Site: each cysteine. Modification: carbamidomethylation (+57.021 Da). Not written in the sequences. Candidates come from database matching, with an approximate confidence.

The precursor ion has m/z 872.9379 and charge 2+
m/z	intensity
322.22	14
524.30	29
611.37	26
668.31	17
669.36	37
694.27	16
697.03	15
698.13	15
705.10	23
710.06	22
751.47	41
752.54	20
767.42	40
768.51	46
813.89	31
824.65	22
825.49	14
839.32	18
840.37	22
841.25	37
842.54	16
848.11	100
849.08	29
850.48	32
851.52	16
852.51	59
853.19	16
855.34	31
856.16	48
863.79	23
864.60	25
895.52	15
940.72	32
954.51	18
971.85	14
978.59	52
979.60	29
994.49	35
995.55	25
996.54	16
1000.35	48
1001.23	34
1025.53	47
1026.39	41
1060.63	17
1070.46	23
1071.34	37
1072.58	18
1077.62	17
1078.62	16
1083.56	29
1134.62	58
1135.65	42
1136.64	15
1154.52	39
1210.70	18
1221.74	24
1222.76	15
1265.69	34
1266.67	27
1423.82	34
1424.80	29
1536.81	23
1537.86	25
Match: AHLSAMGVQVGAVSFDR
Match confidence: high, 99%
Elemental formula: C75H121N23O23S
Theoretical neutral mass: 1743.8726 Da
Precursor mass error: -6.5 ppm
Explained intensity: 41%
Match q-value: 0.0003
Protein: Dihydrolipoyl dehydrogenase (CHLRE_01g016514v5, A0A2K3E5S1)
Organism: Chlamydomonas reinhardtii
Measured neutral mass: 1743.861 Da
Ions assigned:
322.22: b3
524.30: y4
611.37: b6
668.31: b7
694.27: y6
751.47: y7
752.54: y7 isotope
767.42: b8
850.48: y8
851.52: y8 isotope
895.52: b9
978.59: y9
979.60: y9 isotope
994.49: b10
995.55: b10 isotope
1060.63: y10-NH3
1077.62: y10
1134.62: y11
1135.65: y11 isotope
1221.74: b13
1222.76: b13 isotope
1265.69: y12
1266.67: y12 isotope
1423.82: y14
1424.80: y14 isotope
1536.81: y15
1537.86: y15 isotope

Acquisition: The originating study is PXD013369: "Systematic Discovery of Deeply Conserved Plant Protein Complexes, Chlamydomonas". The sample was sourced from Chlamydomonas reinhardtii. Proteolysis: trypsin. MS2 resolution: low (0.5 m/z tolerance).